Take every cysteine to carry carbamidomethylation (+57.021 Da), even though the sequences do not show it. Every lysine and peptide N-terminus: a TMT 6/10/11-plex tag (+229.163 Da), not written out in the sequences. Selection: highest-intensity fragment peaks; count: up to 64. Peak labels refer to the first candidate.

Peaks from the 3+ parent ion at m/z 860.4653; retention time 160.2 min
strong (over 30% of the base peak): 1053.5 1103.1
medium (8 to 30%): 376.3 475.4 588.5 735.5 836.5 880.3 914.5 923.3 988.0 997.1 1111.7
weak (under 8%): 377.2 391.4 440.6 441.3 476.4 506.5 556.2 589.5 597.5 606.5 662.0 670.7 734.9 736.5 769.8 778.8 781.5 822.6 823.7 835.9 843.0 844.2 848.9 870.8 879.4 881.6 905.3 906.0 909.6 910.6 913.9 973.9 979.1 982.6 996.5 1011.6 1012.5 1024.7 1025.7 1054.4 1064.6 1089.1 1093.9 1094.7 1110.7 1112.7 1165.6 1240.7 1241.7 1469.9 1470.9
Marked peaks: y1 +K (376.3) | y2 +V (475.4) | y3 +L (588.5) | y4 +F (735.5) | y5 +S (822.6) | y6 +S (909.6) | y7 +D (1024.7) | y8 +S (1111.7) | y9 +E (1240.7) | y11 +TQ (1469.9) | b5 (781.5) | b5^2+ (391.4) | b7 +VM (1011.6) | b8 +V (1110.7) | b9^2+ +T (606.5) | b11^2+ +QE (734.9) | b13^2+ +SD (835.9) | b15^2+ +SS (923.3) | b16^2+ +F (996.5) | y1 isotope (377.2) | y2 isotope (476.4) | y3 isotope (589.5) | y4 isotope (736.5) | y5 isotope (823.7) | y6 isotope (910.6) | b7 isotope (1012.5) | y7 isotope (1025.7) | y8 isotope (1112.7) | y11 isotope (1470.9)
What it could be:
- LHDSVVMVTQESDSSFLVK, 99%
Mods: only the fixed ones | Precursor error: +0.9 ppm | Cleavages seen: 13 of 18 | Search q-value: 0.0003 | Source protein: Adipose-secreted signaling protein (ADISSP, Q9GZN8) | Location: 36-54 | Organism: Homo sapiens | Order not shown by the fragments: L1-V5, V6-M7

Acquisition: Material from Homo sapiens was analysed. Sample conditions: run type: fraction series; strain: Jurkat; material: cells; health: T-cell acute lymphoblastic leukemia cell line; time: 4 hours; tmt channels: vehicle (DMSO) x3, ALV1 1 µM, ALV2 1 µM; fraction: 13. Cleavage enzyme: trypsin. Acquired on Orbitrap Fusion Lumos with CID. MS2 resolution: low (0.5 m/z tolerance).